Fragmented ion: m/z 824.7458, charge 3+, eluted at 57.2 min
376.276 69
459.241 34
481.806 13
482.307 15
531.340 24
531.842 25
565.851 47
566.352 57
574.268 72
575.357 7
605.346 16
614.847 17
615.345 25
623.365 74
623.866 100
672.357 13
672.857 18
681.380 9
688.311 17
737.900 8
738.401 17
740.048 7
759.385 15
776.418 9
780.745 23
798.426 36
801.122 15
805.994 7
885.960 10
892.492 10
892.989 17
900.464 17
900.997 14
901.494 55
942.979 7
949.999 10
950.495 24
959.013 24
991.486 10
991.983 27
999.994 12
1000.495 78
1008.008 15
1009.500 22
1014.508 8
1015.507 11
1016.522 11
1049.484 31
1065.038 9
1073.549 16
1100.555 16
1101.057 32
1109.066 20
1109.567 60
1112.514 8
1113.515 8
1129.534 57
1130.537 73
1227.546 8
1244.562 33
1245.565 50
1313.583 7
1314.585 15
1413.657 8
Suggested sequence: [TMT6plex]-NDDNVINDDS[Phospho]VK[TMT6plex]NDK[TMT6plex]
Certainty: 99%
PTMs: a TMT 6/10/11-plex tag on the N-terminus, phosphorylation on S10, a TMT 6/10/11-plex tag on K12 and a TMT 6/10/11-plex tag on K15; Formula: C91[13C]12H170N24[15N]3O40P; Calculated mass: 2471.2150 Da; Explained intensity: 55%; Bond coverage: 11 of 14; Protein match: Probable cytosolic iron-sulfur protein assembly protein CIAO1 homolog (PF3D7_1209400, Q8I5V5); Location: 258-272; Taxon: Plasmodium falciparum
Explained peaks: 376.276 is y1, 459.241 is b2, 481.806 is y4^2, 482.307 is y4^2 M+1, 531.340 is y5^2, 531.842 is y5^2 M+1, 565.851 is y6-H3PO4^2, 566.352 is y6-H3PO4^2 M+1, 574.268 is b3, 605.346 is y3, 623.365 is y7-H3PO4^2, 623.866 is y7-H3PO4^2 M+1, 672.357 is y7^2, 672.857 is y7^2 M+1, 688.311 is b4, 737.900 is y9-H3PO4^2, 900.464 is b6, 900.997 is y12-H3PO4^2, 999.994 is b14-H3PO4^2, 1014.508 is b7, 1112.514 is b8-NH3, 1113.515 is b8-NH3 M+1, 1129.534 is b8, 1130.537 is b8 M+1, 1227.546 is b9-NH3, 1244.562 is b9, 1245.565 is b9 M+1, 1313.583 is b10-H3PO4

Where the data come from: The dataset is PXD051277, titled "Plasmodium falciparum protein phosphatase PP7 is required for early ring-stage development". The sample originates from Plasmodium falciparum 3D7. Sample details: strain: 3D7 DiCre PP7-HA:loxP; material: schizonts (saponin-lysed parasite pellet); medium: RPMI 1640 with Albumax II in human erythrocytes; extract: SMOAC phosphopeptide enrichment, basic reversed-phase fractionation; tmt channels: vehicle (DMSO) vs rapamycin-induced PP7 disruption, 5 each; fraction: fraction 4. The peptides come from proteins digested with trypsin. Acquisition: CID on Orbitrap Eclipse.